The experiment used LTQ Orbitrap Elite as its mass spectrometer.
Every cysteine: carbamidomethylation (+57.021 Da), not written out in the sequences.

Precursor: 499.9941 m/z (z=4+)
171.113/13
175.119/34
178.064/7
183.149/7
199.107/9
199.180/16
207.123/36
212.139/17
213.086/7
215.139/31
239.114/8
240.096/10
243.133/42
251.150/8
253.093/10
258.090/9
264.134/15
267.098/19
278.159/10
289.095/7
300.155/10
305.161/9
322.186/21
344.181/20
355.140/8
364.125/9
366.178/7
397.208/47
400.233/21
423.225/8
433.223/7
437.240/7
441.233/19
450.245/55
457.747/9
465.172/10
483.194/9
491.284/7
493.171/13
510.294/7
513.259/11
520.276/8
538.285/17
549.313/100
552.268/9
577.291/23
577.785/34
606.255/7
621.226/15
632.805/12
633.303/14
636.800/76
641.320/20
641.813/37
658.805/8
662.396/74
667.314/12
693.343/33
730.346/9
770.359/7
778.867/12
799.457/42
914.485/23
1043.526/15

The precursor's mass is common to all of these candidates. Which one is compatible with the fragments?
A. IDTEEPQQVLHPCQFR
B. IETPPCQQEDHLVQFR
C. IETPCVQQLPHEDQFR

Answer B: IETPPCQQEDHLVQFR. b and y ion matches: 3 for A, 16 for B and 8 for C.

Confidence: 0.99
Peak labels: y1 at 175.119, y2 at 322.186, y3 at 450.245, y4 at 549.313, y5 at 662.396, y6 at 799.457, y6^2+ at 400.233, y7 at 914.485, y7^2+ at 457.747, y8 at 1043.526, y11^2+ at 730.346, y12^2+ at 778.867, b2 at 243.133, b3 at 344.181, b4 at 441.233, b5 at 538.285, y2-NH3 at 305.161, y3-NH3 at 433.223, y8-H2O^2+ at 513.259, y9-H2O^2+ at 577.291, y9-NH3^2+ at 577.785, y10-H2O^2+ at 641.320, y10-NH3^2+ at 641.813, y12-NH3^2+ at 770.359, b4-H2O at 423.225, b5-H2O at 520.276, a2 at 215.139, a5 at 510.294, int. TP-CO at 171.113, int. TP at 199.107, int. HL at 251.150, int. DH at 253.093, int. PC at 258.090, int. CQ at 289.095, int. PPC at 355.140, int. DHL at 366.178, int. PPCQ at 483.194